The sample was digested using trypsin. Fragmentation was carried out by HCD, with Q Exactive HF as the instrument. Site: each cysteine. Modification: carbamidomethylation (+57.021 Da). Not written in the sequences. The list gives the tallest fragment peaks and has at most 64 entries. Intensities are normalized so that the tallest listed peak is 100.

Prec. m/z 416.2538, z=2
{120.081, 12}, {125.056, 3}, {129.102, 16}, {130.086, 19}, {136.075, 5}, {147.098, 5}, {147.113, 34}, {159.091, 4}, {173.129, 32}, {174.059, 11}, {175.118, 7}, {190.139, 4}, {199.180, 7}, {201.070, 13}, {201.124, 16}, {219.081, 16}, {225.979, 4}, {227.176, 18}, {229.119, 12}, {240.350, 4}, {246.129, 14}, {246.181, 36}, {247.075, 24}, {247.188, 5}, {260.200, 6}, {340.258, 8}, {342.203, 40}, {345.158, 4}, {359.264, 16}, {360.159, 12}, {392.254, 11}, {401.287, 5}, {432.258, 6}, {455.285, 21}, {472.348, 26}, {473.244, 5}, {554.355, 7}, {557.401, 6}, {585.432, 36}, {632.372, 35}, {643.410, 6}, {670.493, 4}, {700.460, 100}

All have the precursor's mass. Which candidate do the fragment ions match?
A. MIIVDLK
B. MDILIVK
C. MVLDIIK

B - MDILIVK.

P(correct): 99%
Fragment ions: 147.113 [y1]; 246.181 [y2]; 359.264 [y3]; 472.348 [y4]; 585.432 [y5]; 700.460 [y6]; 247.075 [b2]; 360.159 [b3]; 473.244 [b4]; 129.102 [y1-H2O]; 130.086 [y1-NH3]; 219.081 [a2]; 199.180 [internal-IL-CO]; 201.124 [internal-DI-CO]; 227.176 [internal-IL]; 229.119 [internal-DI]; 340.258 [internal-ILI]; 342.203 [internal-DIL]; 455.285 [internal-DILI]